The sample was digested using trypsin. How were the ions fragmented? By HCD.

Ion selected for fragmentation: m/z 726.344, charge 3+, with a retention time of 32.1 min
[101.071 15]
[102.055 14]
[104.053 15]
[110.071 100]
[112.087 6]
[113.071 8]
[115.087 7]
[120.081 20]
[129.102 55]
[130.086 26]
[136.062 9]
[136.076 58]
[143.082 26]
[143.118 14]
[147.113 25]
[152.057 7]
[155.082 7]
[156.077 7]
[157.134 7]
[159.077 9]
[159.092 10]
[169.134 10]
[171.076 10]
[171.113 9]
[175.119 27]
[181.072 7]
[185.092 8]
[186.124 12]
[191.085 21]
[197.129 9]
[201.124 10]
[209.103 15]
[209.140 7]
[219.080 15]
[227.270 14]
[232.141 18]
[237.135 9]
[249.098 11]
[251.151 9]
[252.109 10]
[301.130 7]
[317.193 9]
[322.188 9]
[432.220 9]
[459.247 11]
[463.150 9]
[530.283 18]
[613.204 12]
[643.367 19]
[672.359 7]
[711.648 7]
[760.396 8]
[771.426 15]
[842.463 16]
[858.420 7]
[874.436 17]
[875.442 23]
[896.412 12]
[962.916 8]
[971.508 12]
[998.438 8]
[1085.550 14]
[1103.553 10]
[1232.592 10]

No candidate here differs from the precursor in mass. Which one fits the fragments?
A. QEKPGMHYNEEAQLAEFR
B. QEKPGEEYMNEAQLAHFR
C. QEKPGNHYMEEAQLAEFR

The answer is B, QEKPGEEYMNEAQLAHFR. Totals of matched b and y ions: 3 for A, 10 for B and 3 for C.

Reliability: 99%
Peak labels:
- a1, 101.071
- immonium E, 102.055
- immonium M, 104.053
- immonium H, 110.071
- immonium R-NH3, 112.087
- immonium F, 120.081
- immonium Y, 136.076
- y1, 175.119
- b3-NH3^2, 185.092
- y2, 322.188
- y3, 459.247
- y4, 530.283
- y5, 643.367
- y6, 771.426
- y7, 842.463
- y15^2, 896.412
- y8, 971.508
- y9, 1085.550